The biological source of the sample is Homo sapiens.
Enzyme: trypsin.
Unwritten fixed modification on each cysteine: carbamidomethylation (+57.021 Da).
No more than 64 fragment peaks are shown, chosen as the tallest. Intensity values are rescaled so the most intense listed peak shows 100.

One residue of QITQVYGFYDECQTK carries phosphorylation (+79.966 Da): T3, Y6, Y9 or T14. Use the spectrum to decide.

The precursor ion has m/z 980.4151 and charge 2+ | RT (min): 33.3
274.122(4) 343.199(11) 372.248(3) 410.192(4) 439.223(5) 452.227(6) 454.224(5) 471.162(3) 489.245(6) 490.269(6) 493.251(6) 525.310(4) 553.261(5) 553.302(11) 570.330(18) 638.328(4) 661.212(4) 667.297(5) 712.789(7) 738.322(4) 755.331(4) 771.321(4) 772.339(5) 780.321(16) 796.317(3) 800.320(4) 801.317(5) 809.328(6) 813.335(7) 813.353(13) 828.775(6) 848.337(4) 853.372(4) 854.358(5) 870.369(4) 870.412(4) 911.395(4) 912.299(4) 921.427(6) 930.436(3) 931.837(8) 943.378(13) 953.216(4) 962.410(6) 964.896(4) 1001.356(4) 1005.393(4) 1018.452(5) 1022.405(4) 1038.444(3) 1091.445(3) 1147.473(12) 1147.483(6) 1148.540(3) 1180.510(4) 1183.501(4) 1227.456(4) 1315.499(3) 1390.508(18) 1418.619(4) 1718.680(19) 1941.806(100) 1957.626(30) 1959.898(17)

Assigned site Y6: QITQVY[Phospho]GFYDECQTK. A modification at Y6 accounts for b3 at 343.199, b5 at 570.330 and y10 at 1390.508, whereas one at T3 does not. b6 at 813.353, y7 at 943.378 and y9 at 1147.473: consistent with Y6, not with Y9. Y6 fits y6 at 780.321, b6 at 813.353 and y7 at 943.378; the alternative, T14, fails to.

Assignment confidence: 0.99
Ions assigned:
343.199: b3
454.224: b4-17
471.162: internal QVY[Phospho]
553.302: b5-17
570.330: b5
780.321: y6
796.317: b6-17
800.320: y12-18^2
809.328: y12^2
813.353: b6
870.369: b7
943.378: y7
1147.473: y9
1180.510: b9
1390.508: y10
1718.680: y13